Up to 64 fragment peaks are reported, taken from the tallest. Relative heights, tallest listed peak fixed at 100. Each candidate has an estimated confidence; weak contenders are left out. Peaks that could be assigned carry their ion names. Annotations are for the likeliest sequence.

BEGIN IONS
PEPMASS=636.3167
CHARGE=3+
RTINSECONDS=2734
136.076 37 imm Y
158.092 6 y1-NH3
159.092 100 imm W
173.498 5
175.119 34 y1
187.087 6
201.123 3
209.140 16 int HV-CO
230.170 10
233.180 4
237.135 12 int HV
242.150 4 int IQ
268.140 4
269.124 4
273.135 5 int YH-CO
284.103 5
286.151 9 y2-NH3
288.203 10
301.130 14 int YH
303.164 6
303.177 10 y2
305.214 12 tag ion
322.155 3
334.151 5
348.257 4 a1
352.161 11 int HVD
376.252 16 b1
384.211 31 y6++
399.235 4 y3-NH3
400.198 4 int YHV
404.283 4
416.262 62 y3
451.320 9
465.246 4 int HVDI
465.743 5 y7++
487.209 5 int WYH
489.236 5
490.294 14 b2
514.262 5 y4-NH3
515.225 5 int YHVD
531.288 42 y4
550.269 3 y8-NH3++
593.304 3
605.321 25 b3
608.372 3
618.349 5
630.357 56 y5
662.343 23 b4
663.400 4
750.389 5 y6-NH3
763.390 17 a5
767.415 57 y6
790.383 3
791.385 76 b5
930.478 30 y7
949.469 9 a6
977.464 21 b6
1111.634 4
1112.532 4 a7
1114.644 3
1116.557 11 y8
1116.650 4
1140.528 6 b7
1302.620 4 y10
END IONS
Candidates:
1) [+304.2071]-ANDGEWYHVDIQR	very strong
PTMs: a TMTpro tag on the N-terminus
Formula: C78[13C]7H124N22[15N]2O26
Matched intensity: 88%
Backbone bonds with an ion: 12 of 12
Residues the ladder does not order: none

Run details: Sample from Rattus norvegicus. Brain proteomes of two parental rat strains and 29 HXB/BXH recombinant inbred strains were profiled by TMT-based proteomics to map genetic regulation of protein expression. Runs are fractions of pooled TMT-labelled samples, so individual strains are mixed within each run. Experimental condition: material: whole brain. The enzyme used for digestion was trypsin. Instrument: Orbitrap Fusion, HCD.